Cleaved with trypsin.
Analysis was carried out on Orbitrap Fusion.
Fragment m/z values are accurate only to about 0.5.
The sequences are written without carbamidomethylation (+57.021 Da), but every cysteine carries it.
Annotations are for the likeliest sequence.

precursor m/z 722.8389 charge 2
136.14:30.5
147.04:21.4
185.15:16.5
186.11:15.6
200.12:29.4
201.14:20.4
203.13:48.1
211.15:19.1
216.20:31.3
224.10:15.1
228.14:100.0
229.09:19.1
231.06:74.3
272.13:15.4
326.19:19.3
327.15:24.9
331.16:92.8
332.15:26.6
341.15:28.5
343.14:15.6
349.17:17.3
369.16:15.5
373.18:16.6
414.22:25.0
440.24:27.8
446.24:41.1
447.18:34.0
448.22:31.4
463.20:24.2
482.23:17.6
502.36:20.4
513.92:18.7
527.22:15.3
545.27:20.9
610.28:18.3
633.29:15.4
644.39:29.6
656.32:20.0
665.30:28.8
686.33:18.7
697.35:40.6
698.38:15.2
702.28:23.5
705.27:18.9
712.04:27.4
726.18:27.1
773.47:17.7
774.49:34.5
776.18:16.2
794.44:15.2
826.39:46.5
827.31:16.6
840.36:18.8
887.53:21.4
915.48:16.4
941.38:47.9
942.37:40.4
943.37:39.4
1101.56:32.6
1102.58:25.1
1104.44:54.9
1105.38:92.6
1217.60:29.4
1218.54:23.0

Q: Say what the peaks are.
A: 136.14 immonium Y, 200.12 a2, 211.15 b2-NH3, 228.14 b2, 331.16 y3-H2O, 341.15 b3, 349.17 y3, 446.24 y4-NH3, 463.20 y4, 610.28 y5, 697.35 y6, 698.38 y6 isotope, 826.39 y7, 827.31 y7 isotope, 941.38 y8, 1104.44 y9, 1217.60 y10, 1218.54 y10 isotope

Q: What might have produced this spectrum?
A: LNIYDESFNSSR
How sure: 99%

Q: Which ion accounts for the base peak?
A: It is b2 at m/z 228.14: the first 2 residues (LN), charge 1+.

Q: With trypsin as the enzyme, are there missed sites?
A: No missed sites.

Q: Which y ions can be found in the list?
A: y3, y4, y5, y6, y7, y8, y9 and y10.

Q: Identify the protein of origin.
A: Glycosyl transferase, family 8 (Tery_2519, Q111U9), residues 138 to 149.